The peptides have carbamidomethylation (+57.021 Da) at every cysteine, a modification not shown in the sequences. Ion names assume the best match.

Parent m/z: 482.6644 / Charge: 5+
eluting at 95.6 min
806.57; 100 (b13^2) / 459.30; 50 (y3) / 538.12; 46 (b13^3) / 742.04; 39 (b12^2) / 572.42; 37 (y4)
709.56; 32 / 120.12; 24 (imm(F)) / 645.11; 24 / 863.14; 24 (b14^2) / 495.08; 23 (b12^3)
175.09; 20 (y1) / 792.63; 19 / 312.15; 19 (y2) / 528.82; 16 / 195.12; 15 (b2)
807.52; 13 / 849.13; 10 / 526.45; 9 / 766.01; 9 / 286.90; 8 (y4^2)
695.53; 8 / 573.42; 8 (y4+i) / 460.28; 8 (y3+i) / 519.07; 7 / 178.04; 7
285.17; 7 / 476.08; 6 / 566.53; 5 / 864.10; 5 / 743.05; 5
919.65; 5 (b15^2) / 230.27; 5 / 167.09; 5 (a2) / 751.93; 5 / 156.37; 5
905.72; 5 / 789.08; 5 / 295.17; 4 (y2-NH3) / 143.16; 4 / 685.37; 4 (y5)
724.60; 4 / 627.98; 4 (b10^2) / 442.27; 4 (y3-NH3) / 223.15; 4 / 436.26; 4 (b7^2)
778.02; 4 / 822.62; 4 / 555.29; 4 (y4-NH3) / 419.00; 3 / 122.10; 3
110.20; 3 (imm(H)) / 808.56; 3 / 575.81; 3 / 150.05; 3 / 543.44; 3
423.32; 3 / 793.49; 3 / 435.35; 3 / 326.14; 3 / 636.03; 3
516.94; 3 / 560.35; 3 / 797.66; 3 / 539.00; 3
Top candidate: GHFRPEFLNRLDEIILFHR
Conf.: moderate, 70%
Other possibilities: GHFRPEFLNRIDEIILFHR - very weak, 25%
Leucine and isoleucine cannot be told apart here.
Precursor neutral mass: 2408.286 Da

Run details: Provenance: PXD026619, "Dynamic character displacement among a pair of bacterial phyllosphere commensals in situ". Organisms in this study: Rhizobium sp. Leaf68 and Sphingomonas sp. Leaf257. Two leaf commensal bacteria, Sphingomonas Leaf257 and Rhizobium Leaf68, were recovered from Arabidopsis phyllosphere after mono- or co-colonization and their proteomes compared. Growth on agar served as a reference to in planta conditions. The aim was to test whether co-occurrence shifts proteome allocation. The digestion used trypsin. Fragmentation: HCD; instrument: Orbitrap Fusion. Fragments were measured at unit resolution, so match them within 0.5 m/z.